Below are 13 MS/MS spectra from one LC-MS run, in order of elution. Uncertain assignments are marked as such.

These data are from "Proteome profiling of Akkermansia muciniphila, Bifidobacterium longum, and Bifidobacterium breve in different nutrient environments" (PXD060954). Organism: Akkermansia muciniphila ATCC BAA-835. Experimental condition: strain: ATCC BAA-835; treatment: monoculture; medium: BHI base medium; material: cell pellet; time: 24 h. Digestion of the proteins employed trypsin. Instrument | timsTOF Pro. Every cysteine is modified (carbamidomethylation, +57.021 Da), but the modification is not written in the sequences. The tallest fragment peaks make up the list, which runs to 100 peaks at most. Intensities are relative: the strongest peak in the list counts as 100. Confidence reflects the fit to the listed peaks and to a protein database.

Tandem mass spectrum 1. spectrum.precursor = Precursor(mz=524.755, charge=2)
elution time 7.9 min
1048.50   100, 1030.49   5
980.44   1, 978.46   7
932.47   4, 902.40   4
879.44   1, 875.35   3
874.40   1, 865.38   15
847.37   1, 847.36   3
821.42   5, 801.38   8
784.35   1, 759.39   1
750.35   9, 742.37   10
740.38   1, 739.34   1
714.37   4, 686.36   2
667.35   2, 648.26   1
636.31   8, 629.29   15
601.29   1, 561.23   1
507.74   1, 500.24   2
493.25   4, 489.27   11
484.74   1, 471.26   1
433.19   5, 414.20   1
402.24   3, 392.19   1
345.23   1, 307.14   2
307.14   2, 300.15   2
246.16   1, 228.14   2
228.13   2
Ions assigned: y2 307.14; b4 500.24; b5 629.29; b6 742.37; b7 902.40; a5 601.29; a6 714.37; p 1048.50
Proposed peptide: DRVEELCK
Reliability: strong, 90%
PTMs: only the fixed ones; Protein match: DUF1009 domain-containing protein (Amuc_0884, B2UQI2); Protein's organism: Akkermansia muciniphila
Apparently also in the isolation window: ALDNM[+15.9949]SGVAR, 2+, precursor 525.26. Ions: y2 246.16; b3 300.15; y4 402.24; y5 489.27; y6 636.31; b6 648.26; y7 750.35; y8 865.38; y9 978.46

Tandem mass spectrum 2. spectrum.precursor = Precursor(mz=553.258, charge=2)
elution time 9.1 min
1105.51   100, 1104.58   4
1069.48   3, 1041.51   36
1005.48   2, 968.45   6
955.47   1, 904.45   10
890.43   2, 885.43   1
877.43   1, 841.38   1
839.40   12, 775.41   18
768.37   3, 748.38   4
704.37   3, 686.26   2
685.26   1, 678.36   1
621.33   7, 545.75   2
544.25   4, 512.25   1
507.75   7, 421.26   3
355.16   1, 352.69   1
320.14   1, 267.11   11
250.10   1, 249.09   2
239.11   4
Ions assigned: y3 421.26; y5 621.33; y6 768.37; y7 839.40; y8 968.45; b2 267.11; b6 685.26; y6-CH4SO 704.37; y7-CH4SO 775.41; y8-CH4SO 904.45; b2-H2O 249.09; b3-H2O 320.14; a2 239.11; p-H2O 2+ 544.25; p 1105.51
Proposed peptide: HEAM[+15.9949]AEFVR
Reliability: very strong, 98%
PTMs: oxidation on M4; Protein match: Alanine--glyoxylate transaminase (Amuc_0703, B2UQ05); Protein's organism: Akkermansia muciniphila

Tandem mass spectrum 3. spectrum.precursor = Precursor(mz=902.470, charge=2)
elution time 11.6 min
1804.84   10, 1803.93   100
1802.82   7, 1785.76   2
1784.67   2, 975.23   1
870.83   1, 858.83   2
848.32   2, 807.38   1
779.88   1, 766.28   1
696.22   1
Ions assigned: b14 2+ 779.88; p 1803.93
Proposed peptide: SQYRPGEQGNVTIQVK
Reliability: weak, 60%

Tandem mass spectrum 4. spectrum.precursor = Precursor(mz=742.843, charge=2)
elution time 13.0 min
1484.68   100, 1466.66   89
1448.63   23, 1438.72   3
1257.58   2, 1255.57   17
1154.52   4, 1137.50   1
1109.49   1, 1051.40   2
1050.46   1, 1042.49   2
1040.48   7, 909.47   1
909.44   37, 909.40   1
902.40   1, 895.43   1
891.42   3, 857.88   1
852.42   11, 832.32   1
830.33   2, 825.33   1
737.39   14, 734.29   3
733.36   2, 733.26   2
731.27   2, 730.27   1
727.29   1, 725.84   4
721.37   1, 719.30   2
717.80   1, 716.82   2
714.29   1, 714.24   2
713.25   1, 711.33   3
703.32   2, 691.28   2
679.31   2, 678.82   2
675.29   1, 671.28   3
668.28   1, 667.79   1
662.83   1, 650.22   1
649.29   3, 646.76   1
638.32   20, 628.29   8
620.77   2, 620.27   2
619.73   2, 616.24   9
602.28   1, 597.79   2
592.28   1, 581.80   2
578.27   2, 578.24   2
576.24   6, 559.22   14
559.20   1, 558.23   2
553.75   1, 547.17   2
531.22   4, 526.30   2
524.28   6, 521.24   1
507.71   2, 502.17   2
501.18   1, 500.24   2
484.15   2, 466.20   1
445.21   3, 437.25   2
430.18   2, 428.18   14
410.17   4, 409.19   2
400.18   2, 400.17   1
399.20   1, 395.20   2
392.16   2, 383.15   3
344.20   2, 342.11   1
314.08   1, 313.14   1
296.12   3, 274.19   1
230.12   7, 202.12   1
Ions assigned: y2 274.19; y3 437.25; y4 524.28; y5 638.32; y6 737.39; y7 852.42; y8 909.44; y9 1040.48; y10 1154.52; y11 1255.57; y11 2+ 628.29; y12 2+ 678.82; b2 230.12; b4 445.21; b5 576.24; y10-NH3 1137.50; b4-NH3 428.18; b5-H2O 558.23; b5-NH3 559.22; b6-NH3 616.24; b7-H2O 730.27; b7-NH3 731.27; b8-NH3 830.33; a2 202.12; p 1484.68
Proposed peptide: QTTNMGDVNSYVR
Reliability: very strong, 99%
PTMs: none; Protein match: PDZ domain-containing protein (Amuc_2107, B2UPN8); Protein's organism: Akkermansia muciniphila

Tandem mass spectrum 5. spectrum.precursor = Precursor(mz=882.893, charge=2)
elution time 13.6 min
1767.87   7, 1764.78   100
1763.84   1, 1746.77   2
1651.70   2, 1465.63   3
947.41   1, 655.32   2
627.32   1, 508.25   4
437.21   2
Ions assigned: y8 947.41; y12 1465.63; y14 1651.70; b4 437.21; b5 508.25; b6 655.32; a6 627.32; p 1764.78
Proposed peptide: IGEHAFYEDDDLNAR
Reliability: strong, 90%
PTMs: none; Protein match: Glycoside hydrolase family 57 (Amuc_1868, B2UN71); Protein's organism: Akkermansia muciniphila

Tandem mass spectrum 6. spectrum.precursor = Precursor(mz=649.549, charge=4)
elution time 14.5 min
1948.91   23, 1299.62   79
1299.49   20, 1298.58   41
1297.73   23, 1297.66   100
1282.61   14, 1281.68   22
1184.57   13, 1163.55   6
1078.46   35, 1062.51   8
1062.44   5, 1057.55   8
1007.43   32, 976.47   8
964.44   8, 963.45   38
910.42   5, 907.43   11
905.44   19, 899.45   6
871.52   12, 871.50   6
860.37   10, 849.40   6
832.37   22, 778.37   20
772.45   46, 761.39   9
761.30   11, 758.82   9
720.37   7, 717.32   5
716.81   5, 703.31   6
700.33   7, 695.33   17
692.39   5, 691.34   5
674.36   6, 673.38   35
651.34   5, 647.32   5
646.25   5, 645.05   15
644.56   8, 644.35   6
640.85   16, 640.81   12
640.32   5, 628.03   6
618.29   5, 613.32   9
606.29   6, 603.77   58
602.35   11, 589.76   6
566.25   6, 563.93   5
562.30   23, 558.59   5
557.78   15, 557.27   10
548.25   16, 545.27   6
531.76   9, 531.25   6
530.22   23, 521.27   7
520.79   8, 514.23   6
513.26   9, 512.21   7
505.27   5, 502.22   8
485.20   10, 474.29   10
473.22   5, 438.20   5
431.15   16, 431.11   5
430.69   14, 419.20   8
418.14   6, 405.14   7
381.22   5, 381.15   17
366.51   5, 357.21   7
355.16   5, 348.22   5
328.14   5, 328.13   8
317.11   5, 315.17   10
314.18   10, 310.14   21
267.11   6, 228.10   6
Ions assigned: y4 505.27; y5 562.30; y6 691.34; y7 778.37; y8 849.40; y10 963.45; y11 1062.51; y11 2+ 531.76; y12 1163.55; y14 2+ 695.33; b2 267.11; b7 761.30; b7 2+ 381.15; b8 860.37; b8 2+ 430.69; b9 1007.43; b10 1078.46; b11 2+ 603.77; b13 2+ 716.81; b16 3+ 563.93; y5-NH3 545.27; y8-NH3 832.37; y10-H2O 2+ 473.22; b14-NH3 2+ 758.82; p-H2O 4+ 645.05; int(TVGG) 315.17; b13 2+ isotope 717.32
Proposed peptide: HEQHGGDVFAQPETVGGASEGPFNK
Reliability: very strong, 99%
PTMs: none; Protein match: Uncharacterized protein (Amuc_1129, B2UR70); Protein's organism: Akkermansia muciniphila

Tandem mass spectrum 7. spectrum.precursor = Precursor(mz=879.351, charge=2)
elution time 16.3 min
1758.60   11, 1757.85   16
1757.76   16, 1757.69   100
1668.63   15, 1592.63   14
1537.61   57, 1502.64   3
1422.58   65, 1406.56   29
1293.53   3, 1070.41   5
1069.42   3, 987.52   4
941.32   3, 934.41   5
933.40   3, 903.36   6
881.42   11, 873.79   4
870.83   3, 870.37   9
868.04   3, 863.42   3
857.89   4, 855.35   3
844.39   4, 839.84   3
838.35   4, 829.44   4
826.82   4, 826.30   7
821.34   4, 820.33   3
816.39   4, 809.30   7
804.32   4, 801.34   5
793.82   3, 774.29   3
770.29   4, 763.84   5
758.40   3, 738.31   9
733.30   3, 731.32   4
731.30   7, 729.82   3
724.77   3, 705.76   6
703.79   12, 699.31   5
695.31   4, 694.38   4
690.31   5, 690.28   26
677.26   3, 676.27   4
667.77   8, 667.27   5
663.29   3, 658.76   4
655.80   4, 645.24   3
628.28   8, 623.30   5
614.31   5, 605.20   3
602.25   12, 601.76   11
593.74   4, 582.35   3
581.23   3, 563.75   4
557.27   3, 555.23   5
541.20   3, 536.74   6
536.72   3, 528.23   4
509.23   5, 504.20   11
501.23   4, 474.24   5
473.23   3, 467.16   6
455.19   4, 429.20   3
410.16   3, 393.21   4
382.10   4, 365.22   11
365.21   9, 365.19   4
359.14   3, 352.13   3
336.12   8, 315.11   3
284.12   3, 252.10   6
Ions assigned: y3 352.13; y4 467.16; y12 1422.58; b3 336.12; b6 690.28; b8 933.40; b12 1406.56; b12 2+ 703.79; b13 1537.61; b14 1668.63; b10-H2O 2+ 563.75; b14-NH3 2+ 826.30; p-NH3 2+ 870.83; p 1757.69; int(DPA) 284.12; int(PNM[+15.9949]) 359.14
Proposed peptide: GYDPAWKDPNM[+15.9949]DMMA
Reliability: very strong, 99%
PTMs: oxidation on M11; Protein match: XRE family transcriptional regulator (Amuc_0572, B2UPD2); Protein's organism: Akkermansia muciniphila

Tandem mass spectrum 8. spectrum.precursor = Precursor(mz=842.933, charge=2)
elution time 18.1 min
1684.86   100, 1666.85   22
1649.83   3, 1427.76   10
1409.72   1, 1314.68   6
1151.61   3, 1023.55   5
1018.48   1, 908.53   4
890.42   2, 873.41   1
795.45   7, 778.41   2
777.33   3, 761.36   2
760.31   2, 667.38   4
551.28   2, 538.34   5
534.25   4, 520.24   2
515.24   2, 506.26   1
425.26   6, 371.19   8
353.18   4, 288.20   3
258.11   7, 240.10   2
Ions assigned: y2 288.20; y3 425.26; y4 538.34; y5 667.38; y6 795.45; y7 908.53; y8 1023.55; y9 1151.61; y10 1314.68; y11 1427.76; y12 2+ 778.41; b2 258.11; b3 371.19; b4 534.25; b6 777.33; b7 890.42; b8 1018.48; b2-H2O 240.10; b3-H2O 353.18; b6-NH3 760.31; b7-NH3 873.41; a4 506.26; p 1684.86; int(LYQD) 520.24
Proposed peptide: EQLYQDIQEIHLR
Reliability: very strong, 99%
PTMs: none; Protein match: ABC transporter related (Amuc_0408, B2UND4); Protein's organism: Akkermansia muciniphila

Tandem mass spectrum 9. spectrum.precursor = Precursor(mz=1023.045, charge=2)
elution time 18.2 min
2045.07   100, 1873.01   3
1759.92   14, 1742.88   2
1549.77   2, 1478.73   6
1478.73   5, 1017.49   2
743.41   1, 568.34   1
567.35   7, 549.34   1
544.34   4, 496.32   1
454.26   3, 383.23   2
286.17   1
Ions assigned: y5 544.34; y9 1017.49; y13 1478.73; y14 1549.77; y16 1759.92; y17 1873.01; b3 286.17; b4 383.23; b5 496.32; b6 567.35; y16-NH3 1742.88; b6-H2O 549.34; p 2045.07
Proposed peptide: TALPLAPNIHPTCDLGQVK
Reliability: strong, 90%
PTMs: only the fixed ones; Protein match: Glycerol-3-phosphate dehydrogenase [NAD(P)+] (gpsA, B2UQ94); Protein's organism: Akkermansia muciniphila

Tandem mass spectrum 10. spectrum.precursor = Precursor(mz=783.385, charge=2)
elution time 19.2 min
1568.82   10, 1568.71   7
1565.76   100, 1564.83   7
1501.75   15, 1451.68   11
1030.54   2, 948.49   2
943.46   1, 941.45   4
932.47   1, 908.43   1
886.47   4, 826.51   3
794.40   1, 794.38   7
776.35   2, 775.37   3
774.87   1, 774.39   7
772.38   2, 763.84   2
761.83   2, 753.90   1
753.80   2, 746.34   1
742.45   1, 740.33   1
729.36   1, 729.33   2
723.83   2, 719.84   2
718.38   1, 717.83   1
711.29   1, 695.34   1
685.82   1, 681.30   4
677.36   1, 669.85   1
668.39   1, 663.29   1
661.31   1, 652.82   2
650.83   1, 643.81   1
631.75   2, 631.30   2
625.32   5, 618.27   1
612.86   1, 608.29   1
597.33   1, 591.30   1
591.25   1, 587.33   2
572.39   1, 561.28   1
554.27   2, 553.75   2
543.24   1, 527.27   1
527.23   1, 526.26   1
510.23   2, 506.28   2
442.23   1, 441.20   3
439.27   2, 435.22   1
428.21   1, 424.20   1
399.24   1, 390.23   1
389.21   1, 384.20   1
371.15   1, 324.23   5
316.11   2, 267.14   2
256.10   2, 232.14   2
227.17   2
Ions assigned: y2 232.14; y6 681.30; y7 794.38; y8 941.45; b3 324.23; b5 554.27; b6 625.32; b7 772.38; y6-H2O 663.29; y13-H2O 2+ 717.83; a6 597.33; p-H2O 2+ 774.39; p-NH3 2+ 774.87; p 1565.76
Proposed peptide: LPLDDAFLSSM[+15.9949]QGR
Reliability: strong, 90%
PTMs: oxidation on M11; Protein match: Glucose-6-phosphate isomerase (pgi, B2UNS2); Protein's organism: Akkermansia muciniphila

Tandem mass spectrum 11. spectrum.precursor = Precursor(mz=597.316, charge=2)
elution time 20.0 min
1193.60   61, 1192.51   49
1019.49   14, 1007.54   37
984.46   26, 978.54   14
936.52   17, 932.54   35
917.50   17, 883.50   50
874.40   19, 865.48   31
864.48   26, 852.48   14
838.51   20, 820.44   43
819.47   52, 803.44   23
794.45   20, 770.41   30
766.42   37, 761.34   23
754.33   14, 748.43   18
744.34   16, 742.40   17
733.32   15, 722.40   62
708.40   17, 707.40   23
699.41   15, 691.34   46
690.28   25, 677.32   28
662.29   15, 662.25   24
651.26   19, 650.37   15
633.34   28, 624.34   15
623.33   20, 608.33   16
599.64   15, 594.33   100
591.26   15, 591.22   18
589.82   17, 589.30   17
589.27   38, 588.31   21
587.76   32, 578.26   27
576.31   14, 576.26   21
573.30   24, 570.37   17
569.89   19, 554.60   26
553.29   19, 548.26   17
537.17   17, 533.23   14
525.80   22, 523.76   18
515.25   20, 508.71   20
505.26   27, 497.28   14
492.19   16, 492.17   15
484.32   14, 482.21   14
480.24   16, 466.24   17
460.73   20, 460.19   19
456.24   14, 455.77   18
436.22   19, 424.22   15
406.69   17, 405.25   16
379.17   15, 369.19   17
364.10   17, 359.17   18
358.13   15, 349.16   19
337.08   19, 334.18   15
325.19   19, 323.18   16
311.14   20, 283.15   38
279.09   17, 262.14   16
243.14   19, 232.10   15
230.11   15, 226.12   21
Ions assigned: y8 883.50; b2 311.14; b3 424.22; b5 594.33; y3-H2O 369.19; a2 283.15; p-H2O 2+ 588.31
Proposed peptide: FYIAVVNPDR
Reliability: moderate, 75%

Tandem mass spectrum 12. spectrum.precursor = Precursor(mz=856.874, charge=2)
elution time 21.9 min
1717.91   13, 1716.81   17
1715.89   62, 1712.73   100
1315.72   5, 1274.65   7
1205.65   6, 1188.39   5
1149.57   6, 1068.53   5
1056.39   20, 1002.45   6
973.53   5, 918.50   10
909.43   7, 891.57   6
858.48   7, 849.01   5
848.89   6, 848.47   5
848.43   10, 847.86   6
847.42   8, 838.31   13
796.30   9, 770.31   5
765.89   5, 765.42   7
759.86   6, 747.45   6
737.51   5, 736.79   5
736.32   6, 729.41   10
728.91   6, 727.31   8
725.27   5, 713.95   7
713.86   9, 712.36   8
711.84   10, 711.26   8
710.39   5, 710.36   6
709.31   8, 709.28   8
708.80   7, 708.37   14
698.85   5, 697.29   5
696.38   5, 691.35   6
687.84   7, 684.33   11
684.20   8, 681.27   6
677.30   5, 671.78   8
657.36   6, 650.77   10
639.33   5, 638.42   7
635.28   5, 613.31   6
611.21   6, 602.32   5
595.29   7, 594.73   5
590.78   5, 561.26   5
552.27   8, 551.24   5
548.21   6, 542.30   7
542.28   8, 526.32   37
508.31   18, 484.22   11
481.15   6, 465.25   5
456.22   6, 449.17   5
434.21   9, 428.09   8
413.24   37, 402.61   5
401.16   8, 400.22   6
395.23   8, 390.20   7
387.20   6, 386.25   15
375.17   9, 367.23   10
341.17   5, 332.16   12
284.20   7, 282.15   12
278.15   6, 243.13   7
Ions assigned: y6 709.28; y7 838.31; b2 243.13; b4 413.24; b5 526.32; b3-H2O 282.15; b4-H2O 395.23; b5-H2O 508.31; p-H2O 2+ 847.86; p 1712.73
Proposed peptide: ELGLIM[+15.9949]W[+15.9949]EDCGMAR
Reliability: very weak, 35%
Close rivals: ELGLIM[+15.9949]WEDCGM[+15.9949]AR, very weak, 35%; ELGLIMW[+15.9949]EDCGM[+15.9949]AR, very weak, 20%
Protein match: succinate dehydrogenase (Amuc_0985, B2UQS9); Protein's organism: Akkermansia muciniphila
Apparently also in the isolation window: GSFCICAPLYQELR, 2+, precursor 857.40. Ions: y5 708.37; b6 725.27; b7 796.30; y7 918.50; y9 1149.57

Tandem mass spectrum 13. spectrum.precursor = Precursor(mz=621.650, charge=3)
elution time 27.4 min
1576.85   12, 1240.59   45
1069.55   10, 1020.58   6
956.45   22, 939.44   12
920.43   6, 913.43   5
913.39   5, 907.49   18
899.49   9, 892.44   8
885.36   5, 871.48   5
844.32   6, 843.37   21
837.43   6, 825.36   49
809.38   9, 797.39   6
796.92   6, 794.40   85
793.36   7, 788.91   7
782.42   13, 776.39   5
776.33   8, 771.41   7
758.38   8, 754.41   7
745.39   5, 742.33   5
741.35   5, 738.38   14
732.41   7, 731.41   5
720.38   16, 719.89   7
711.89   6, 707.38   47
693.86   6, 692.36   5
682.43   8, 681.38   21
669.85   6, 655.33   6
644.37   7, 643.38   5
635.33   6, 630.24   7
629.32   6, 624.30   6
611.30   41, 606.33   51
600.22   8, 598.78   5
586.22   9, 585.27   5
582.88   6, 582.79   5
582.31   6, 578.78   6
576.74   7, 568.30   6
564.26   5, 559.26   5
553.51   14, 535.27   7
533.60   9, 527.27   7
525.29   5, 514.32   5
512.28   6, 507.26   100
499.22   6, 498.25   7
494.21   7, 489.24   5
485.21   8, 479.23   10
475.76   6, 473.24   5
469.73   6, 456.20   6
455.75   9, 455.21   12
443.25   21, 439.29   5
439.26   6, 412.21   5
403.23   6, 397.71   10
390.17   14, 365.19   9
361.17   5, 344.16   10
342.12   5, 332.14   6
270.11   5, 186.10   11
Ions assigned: y3 365.19; y5 507.26; y6 606.33; y7 707.38; y8 794.40; y8 2+ 397.71; y9 907.49; y10 1020.58; b8 843.37; b9 956.45; b10 1069.55; y7-CH4SO 643.38; y8-H2O 776.39; b3-H2O 270.11; b8-H2O 825.36; int(TET) 332.14; int(PVEE) 455.21; int(PVEEL) 568.30; int(PVEELI) 681.38
Proposed peptide: GTETPVEELISTVAAAM[+15.9949]K
Reliability: strong, 90%
PTMs: oxidation on M17; Protein match: Small ribosomal subunit protein bS6 (rpsF, B2UL25); Protein's organism: Akkermansia muciniphila